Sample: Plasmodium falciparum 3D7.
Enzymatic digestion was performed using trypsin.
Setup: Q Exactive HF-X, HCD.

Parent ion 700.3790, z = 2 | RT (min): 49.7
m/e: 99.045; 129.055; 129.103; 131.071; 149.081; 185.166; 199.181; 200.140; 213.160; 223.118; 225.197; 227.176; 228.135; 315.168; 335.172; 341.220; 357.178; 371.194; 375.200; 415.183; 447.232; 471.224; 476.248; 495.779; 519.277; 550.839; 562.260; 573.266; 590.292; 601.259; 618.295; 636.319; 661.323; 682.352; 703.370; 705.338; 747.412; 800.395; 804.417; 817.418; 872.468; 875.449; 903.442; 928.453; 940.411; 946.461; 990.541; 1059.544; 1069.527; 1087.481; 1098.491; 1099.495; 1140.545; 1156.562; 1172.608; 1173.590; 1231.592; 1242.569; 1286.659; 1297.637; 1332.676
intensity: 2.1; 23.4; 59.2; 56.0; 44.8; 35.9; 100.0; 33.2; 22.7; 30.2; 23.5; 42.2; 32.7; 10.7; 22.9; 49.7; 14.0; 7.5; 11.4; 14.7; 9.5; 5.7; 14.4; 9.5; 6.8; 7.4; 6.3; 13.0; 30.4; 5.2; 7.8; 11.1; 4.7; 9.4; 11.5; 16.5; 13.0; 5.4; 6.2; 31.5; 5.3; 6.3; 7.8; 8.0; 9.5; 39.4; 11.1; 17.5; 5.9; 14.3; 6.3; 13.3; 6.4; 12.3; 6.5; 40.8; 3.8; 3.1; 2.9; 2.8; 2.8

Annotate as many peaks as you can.
a2 (199.181), y1-H2O (129.103), b3 (341.220), b2 (227.176), y10 (1173.590), y8 (946.461), y7 (817.418), y5 (590.292), y9 (1059.544), y4 (476.248), int. NLE (357.178), y5-NH3 (573.266), y10-NH3 (1156.562), y6 (703.370), y3 (375.200), y8-H2O (928.453), int. NLEN (471.224), y7-NH3 (800.395)

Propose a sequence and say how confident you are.
1. IINLENINTNNK (very high, 99%)

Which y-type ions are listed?
y3, y4, y5, y6, y7, y8, y9 and y10.

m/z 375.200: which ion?
Ion: y3. m/z: 375.200. Corresponds to the last 3 residues (NNK), charge 1+.